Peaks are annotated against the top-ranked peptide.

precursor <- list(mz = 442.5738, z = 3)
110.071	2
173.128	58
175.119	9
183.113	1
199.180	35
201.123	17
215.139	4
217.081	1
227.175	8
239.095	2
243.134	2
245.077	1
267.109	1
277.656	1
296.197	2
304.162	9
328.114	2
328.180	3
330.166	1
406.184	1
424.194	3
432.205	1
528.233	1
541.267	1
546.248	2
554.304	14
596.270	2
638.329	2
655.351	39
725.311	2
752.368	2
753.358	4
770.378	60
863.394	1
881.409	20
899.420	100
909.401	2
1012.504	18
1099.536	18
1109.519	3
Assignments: 175.119 y1, 304.162 y2, 554.304 y4, 277.656 y4^2, 655.351 y5, 328.180 y5^2, 770.378 y6, 899.420 y7, 1012.504 y8, 1099.536 y9, 227.175 b2, 424.194 y3-NH3, 638.329 y5-NH3, 752.368 y6-H2O, 753.358 y6-NH3, 881.409 y7-H2O, 541.267 y9-H2O^2, 296.197 b3-H2O, 199.180 a2, 173.128 LS-CO internal, 183.113 LS-H2O internal, 201.123 LS internal, 215.139 TL internal, 217.081 DT internal, 243.134 LE internal, 245.077 ED internal, 267.109 HE internal, 330.166 SLE internal, 110.071 Imm-H
ID: LLSLEDTLHER, 99%
Modified residues: none
Molecular formula: C57H96N16O20
Monoisotopic mass: 1324.6987 Da
Error: +0.7 ppm
Explained intensity: 96%
Bonds covered: 8 of 10
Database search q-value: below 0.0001
Observed mass: 1324.700 Da
Residues the ladder does not order: L8-H9

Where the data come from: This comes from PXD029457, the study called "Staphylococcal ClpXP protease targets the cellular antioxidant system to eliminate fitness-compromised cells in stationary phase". The origin of the sample is Staphylococcus aureus. Protein cleavage by trypsin. MS/MS acquired on Orbitrap Fusion Lumos.